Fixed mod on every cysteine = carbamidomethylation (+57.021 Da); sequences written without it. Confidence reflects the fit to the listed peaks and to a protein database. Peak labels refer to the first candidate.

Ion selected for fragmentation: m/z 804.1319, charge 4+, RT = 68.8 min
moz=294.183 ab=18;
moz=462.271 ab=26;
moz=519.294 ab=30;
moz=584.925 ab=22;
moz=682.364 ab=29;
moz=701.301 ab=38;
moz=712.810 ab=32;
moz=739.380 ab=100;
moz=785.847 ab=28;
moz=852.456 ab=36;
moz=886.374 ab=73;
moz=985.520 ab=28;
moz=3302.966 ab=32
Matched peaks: y2+ (294.183), y4+ (462.271), y5+ (519.294), y6+ (682.364), y7+ (739.380), y8+ (852.456), b14++ (785.847), b16++ (886.374), b19+++ (701.301)
Plausible peptides:
#1 KYCGSGFHGSDNLFSNMQALFIGYGPAFK - 90%
Mods: only the fixed ones | Precursor error: +4.3 ppm | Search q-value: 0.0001 | From protein: Ectonucleotide pyrophosphatase/phosphodiesterase family member 1 (Enpp1, P06802) | Taxon: Mus musculus | Precursor neutral mass: 3212.498 Da | Residues whose order the peaks leave open: K1-F14, S15-N16, M17-A19, L20-F21, P26-A27, F28-K29

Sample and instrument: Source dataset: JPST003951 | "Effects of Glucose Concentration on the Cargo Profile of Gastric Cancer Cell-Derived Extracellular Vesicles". Source organism: Mus musculus. Experimental condition: strain: GAN-KP gastric cancer cells; material: extracellular vesicles from conditioned medium. Digestion protease: trypsin. The instrument in this experiment was Q Exactive.